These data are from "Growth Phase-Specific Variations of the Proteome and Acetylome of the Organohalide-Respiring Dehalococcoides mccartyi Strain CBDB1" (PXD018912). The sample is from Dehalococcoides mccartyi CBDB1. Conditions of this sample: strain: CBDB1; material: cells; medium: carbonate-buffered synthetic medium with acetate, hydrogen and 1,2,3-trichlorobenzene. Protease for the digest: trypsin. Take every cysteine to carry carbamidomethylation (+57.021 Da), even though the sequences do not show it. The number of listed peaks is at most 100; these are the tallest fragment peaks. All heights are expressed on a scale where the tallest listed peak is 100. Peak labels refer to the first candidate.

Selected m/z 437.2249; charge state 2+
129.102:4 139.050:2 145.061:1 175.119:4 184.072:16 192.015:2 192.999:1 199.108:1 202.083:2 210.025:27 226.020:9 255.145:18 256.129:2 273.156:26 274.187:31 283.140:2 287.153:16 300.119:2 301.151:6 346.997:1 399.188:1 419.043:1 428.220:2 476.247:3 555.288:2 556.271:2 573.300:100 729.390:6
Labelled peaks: {"145.061": "b2", "175.119": "y1", "184.072": "b3-H2O", "202.083": "b3", "273.156": "a4", "274.187": "y2", "283.140": "b4-H2O", "287.153": "y5 2+", "300.119": "int PSD", "301.151": "b4", "399.188": "int VPSD", "428.220": "prec-H2O 2+", "476.247": "y4", "555.288": "y5-H2O", "556.271": "y5-NH3", "573.300": "y5", "729.390": "y7"}
Top hit: GSGVPSDVR (0.99)
Modifications: none
Monoisotopic mass: 872.4352 Da
Precursor mass error: +0.1 ppm
From protein: Hydrogenase, group 4, EchE subunit (cbdbA850, A0A916NUZ4)
Precursor neutral mass: 872.435 Da